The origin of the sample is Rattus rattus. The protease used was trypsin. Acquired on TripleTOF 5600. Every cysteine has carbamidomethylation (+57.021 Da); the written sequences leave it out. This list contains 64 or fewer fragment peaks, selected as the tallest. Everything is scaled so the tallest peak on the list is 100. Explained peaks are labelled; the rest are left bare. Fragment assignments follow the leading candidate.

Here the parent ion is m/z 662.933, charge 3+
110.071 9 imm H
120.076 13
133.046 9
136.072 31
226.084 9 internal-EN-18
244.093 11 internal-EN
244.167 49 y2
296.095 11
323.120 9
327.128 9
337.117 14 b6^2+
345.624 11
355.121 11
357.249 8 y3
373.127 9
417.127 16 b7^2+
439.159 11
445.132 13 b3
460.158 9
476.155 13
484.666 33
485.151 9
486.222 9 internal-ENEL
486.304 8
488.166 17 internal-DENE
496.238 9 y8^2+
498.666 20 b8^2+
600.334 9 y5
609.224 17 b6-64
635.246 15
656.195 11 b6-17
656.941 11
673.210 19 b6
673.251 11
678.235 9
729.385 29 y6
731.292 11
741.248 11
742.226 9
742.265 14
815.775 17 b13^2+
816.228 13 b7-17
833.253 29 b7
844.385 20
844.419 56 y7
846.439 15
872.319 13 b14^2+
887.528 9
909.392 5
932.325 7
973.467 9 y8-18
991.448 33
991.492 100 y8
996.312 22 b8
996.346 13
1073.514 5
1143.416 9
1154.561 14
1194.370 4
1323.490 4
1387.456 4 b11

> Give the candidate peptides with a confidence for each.
CM[Oxidation]HGGNCYFDENELPK
Certainty: firm

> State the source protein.
Low-density lipoprotein receptor-related protein 2 (Lrp2, P98158, Rattus norvegicus), residues 4385 to 4400 (other genes whose proteins hold it: 1).

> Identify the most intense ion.
The ion at m/z 991.492 is y8, corresponding to the last 8 residues (FDENELPK), charge 1+.

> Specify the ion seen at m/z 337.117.
m/z 337.117 is assigned as b6^2+, that is, the first 6 residues (CMHGGN), charge 2+.

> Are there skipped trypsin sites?
No missed cleavages.